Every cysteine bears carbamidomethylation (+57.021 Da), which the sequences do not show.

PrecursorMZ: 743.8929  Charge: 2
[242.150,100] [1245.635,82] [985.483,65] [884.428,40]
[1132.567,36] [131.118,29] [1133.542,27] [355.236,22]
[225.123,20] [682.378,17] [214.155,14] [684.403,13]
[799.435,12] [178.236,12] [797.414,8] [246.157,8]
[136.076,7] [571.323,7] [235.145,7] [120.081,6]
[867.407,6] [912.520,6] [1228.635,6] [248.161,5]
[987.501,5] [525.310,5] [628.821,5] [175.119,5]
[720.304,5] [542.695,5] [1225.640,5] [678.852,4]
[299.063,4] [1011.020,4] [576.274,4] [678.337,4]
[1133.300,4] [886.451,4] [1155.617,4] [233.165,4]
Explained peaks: 248.16 is y2+ | 682.38 is y6+ | 797.41 is y7+ | 884.43 is y8+ | 985.48 is y9+ | 1132.57 is y10+ | 1245.64 is y11+ | 242.15 is b2+ | 355.24 is b3+ | 867.41 is y8-NH3+ | 678.34 is y12-H2O++ | 225.12 is b2-NH3+ | 214.16 is a2+ | 120.08 is immonium F | 136.08 is immonium Y
Call: IQLFTSDGTYITK 99%
Modifications: none
Calculated monoisotopic mass: 1485.7715 Da
Mass error: -0.2 ppm
Share of listed intensity explained: 69%
Bonds covered: 7 of 12
Observed mass: 1485.771 Da

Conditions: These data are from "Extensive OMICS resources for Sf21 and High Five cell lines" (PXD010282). Species listed for the study: Spodoptera frugiperda and Trichoplusia ni. Conditions of this sample: strain: High Five; material: cells; extract: tryptic peptides, high pH reversed-phase prefractionated; method: MaxQuant Andromeda peak list, HCD FTMS. Proteins were digested with trypsin. Multiply charged fragments may be listed at their singly charged m/z, since the data were charge-deconvoluted.